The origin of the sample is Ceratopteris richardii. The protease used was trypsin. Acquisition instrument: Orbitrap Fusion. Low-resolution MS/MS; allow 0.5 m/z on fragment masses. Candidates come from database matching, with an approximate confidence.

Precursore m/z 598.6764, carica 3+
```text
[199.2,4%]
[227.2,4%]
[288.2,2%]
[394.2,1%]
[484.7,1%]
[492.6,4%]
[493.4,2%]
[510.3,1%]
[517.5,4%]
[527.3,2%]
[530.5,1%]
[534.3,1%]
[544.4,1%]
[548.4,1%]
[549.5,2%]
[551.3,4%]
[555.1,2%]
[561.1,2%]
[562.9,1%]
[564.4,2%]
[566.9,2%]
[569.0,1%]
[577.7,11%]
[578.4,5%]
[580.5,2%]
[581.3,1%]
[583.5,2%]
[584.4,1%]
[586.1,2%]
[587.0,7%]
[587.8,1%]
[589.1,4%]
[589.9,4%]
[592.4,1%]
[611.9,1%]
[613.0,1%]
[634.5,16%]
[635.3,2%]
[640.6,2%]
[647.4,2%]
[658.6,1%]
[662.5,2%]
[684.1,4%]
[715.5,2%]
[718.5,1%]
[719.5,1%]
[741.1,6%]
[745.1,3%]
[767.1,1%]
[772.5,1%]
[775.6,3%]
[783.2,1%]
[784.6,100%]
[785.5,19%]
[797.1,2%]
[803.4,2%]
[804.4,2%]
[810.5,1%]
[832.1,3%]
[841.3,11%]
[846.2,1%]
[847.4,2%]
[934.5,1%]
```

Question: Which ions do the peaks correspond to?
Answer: 199.2 = a2; 227.2 = b2; 577.7 = y10^2+; 580.5 = b11-H2O^2+; 634.5 = y11^2+; 684.1 = y12^2+; 741.1 = y13^2+; 745.1 = b14-H2O^2+; 775.6 = y14-H2O^2+; 784.6 = y14^2+; 832.1 = y15-H2O^2+; 841.3 = y15^2+

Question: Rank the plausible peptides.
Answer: ILSNVLGIHETSLELR 99%

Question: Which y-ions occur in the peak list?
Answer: y10, y11, y12, y13, y14 and y15.

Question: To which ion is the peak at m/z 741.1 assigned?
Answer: The ion y13^2+ accounts for m/z 741.1: the last 13 residues (NVLGIHETSLELR), charge 2+.

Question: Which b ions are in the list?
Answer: b2.

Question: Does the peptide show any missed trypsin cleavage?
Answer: None.